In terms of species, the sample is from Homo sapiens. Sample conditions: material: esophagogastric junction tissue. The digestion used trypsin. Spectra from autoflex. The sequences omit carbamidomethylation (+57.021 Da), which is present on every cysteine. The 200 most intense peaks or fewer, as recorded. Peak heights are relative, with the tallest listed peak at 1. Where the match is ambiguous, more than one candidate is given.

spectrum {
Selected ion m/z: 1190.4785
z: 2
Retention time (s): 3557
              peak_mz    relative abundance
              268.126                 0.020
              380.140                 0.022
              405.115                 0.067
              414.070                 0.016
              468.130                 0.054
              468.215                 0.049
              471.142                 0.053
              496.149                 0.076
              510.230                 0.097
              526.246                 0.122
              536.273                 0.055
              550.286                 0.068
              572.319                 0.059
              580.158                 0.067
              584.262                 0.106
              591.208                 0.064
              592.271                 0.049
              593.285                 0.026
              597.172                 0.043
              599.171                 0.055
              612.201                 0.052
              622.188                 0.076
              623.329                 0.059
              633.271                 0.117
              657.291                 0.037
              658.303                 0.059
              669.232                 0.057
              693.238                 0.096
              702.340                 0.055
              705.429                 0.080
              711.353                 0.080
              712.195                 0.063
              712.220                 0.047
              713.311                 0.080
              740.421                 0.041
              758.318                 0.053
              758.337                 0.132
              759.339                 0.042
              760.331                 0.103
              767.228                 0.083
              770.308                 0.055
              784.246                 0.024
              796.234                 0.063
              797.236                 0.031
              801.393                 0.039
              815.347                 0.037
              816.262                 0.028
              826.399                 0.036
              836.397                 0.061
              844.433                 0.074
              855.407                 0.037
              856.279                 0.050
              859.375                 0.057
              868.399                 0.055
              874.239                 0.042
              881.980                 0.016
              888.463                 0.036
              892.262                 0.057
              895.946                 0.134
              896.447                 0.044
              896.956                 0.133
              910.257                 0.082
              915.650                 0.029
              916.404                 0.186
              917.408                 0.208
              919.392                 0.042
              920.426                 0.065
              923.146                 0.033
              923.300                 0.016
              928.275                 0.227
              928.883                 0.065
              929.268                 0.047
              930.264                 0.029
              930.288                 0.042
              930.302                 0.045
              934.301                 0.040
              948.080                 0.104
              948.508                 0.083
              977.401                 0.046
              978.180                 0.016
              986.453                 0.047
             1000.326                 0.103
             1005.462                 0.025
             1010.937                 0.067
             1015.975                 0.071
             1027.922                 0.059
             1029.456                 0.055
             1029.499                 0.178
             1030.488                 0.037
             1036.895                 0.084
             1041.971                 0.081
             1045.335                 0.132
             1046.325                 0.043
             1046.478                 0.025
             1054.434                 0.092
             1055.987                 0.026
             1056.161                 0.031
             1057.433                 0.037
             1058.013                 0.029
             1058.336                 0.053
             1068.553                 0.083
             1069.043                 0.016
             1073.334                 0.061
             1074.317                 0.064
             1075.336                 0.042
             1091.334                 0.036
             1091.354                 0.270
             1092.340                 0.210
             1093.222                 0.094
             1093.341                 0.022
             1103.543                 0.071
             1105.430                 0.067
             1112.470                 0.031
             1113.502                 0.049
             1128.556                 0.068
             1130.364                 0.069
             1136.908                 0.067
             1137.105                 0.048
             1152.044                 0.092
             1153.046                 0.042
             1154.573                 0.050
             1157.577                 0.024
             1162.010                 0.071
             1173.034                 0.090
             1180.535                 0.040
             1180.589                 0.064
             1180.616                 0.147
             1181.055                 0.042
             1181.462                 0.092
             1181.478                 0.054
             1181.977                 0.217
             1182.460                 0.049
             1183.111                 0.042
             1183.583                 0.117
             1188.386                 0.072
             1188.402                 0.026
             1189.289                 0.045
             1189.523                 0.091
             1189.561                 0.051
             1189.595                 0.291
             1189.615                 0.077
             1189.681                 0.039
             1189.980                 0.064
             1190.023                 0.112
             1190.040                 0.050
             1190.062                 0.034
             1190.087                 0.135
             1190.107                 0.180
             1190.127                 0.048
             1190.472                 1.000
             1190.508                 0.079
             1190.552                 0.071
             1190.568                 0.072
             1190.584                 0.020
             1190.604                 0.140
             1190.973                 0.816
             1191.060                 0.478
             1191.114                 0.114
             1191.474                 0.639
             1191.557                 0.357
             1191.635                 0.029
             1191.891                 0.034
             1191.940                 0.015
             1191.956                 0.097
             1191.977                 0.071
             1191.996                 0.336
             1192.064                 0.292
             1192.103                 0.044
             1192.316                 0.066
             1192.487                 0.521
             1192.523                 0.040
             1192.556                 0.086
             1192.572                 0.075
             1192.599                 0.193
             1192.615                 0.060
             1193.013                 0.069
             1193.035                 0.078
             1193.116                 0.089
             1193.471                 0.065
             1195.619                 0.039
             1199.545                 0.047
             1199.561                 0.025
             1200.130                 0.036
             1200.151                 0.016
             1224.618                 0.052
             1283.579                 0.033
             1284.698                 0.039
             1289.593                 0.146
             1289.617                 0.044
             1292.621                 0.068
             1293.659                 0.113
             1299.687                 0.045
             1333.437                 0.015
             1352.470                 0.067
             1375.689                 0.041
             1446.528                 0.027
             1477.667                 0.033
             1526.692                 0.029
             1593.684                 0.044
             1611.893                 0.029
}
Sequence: CFCEDTDYPYLGTTMDTYK
Conf.: confident
Alternative assignments: none
Calculated mass: 2378.9381 Da | Share of listed intensity explained: 19% | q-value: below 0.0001 | Precursor neutral mass: 2378.942 Da | Order not fixed by the main ion series: C1-C3, T6-D7, D16-K19
Peak annotations: 526.246 y4 | 657.291 y5 | 758.337 y6 | 859.375 y7 | 916.404 y8 | 1029.499 y9 | 1289.617 y11 | 468.130 b3 | 597.172 b4 | 712.195 b5 | 928.275 b7 | 1091.354 b8 | 1188.386 b9 | 1027.922 y17-H2O^2+ | 910.257 b7-H2O | 1073.334 b8-H2O | 1333.437 b10-H2O | 1446.528 b11-H2O | 1181.478 precursor-H2O^2+ | 1181.977 precursor-NH3^2+ | 1190.472 precursor^2+ | 380.140 int. TDY | 759.339 y6 13C | 917.408 y8 13C